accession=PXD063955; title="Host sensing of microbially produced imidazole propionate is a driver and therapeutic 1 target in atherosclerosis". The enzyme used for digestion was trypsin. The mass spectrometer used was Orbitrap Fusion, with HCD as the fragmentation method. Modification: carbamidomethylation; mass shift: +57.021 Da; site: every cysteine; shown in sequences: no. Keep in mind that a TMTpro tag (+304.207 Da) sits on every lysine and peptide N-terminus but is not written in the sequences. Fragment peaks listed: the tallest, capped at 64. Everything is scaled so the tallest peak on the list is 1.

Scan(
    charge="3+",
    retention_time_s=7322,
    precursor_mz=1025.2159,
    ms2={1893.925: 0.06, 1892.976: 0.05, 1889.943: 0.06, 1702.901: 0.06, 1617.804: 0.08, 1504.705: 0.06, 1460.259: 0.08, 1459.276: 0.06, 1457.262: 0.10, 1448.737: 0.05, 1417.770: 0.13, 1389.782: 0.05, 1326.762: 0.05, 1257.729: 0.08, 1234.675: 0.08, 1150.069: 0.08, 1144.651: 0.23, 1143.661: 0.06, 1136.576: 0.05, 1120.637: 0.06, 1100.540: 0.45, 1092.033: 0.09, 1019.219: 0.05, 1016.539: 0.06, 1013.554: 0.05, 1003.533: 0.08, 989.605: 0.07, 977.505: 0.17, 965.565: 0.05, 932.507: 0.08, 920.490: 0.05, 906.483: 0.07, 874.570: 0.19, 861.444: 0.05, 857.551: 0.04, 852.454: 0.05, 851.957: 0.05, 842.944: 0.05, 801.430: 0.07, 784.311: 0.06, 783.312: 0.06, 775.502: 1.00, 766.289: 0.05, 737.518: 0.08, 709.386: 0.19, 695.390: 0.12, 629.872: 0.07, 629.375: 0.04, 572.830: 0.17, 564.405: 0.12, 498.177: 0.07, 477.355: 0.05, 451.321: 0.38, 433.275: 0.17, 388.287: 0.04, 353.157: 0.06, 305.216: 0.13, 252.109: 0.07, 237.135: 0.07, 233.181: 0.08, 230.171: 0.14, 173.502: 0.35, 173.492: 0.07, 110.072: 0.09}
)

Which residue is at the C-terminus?
Lysine, symbol K.

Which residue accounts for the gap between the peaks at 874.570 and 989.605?
Subtraction gives 115.035, which matches the residue mass of aspartate (D) (115.027).

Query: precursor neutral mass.
It is 3072.626 Da, since (m/z − 1.00728) × 3 gives that value.

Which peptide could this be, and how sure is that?
* KYEDICPSTHNMDVPNIK (prob. 99%)

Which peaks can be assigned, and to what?
110.072 imm(H) | 252.109 internal HN | 305.216 intact tag | 353.157 internal THN | 451.321 y1 | 498.177 internal HNMD | 564.405 y2 | 572.830 b4++ | 629.375 b5++ | 629.872 b5++ iso1 | 709.386 b6++ | 737.518 b1 | 775.502 y4 | 801.430 b8++ | 842.944 b9-H2O++ | 851.957 b9++ | 852.454 b9++ iso1 | 857.551 y5-NH3 | 874.570 y5 | 920.490 b10++ | 977.505 b11++ | 989.605 y6 | 1019.219 precursor-H2O+++ | 1092.033 b13-NH3++ | 1100.540 b13++ | 1120.637 y7 | 1144.651 b4 | 1150.069 b14++ | 1234.675 y8 | 1257.729 b5 | 1389.782 a6 | 1417.770 b6 | 1702.901 b9